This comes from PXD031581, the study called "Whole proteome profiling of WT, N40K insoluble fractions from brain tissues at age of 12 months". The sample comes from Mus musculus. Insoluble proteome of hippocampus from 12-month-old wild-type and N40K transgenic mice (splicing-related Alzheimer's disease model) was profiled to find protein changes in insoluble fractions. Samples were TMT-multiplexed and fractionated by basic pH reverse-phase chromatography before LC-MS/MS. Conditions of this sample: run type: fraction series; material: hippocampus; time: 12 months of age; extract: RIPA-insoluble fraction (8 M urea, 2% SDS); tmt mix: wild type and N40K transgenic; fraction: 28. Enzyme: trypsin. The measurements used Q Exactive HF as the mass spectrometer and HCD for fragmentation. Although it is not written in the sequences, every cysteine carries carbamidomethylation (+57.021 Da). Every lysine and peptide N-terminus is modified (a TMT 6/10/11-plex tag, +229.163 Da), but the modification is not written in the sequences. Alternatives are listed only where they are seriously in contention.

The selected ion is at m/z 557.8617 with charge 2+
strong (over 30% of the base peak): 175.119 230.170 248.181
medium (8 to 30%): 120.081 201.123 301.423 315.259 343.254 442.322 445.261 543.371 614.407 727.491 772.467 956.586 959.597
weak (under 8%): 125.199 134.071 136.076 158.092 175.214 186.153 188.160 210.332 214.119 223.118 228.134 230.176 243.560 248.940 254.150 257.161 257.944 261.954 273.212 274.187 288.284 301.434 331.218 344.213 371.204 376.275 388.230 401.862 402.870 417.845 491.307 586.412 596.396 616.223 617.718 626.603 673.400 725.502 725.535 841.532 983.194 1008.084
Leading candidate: IVTALNVR - confident
Theoretical neutral mass: 1113.7073 Da | Precursor error: +1.4 ppm | Backbone bonds with an ion: 7 of 7 | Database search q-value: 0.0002 | Protein match: WD repeat-containing protein 46 (Wdr46, Q9Z0H1) | Measured neutral mass: 1113.709 Da
What each peak is: y1-NH3 (158.092), y1 (175.119), cleaved tag (230.170), y2-NH3 (257.161), y2 (274.187), a1 (315.259), b1 (343.254), y3-NH3 (371.204), y3 (388.230), b2 (442.322), b3 (543.371), a4 (586.412), b4-H2O (596.396), b4 (614.407), y6 (673.400), b5 (727.491), y7 (772.467), b6 (841.532)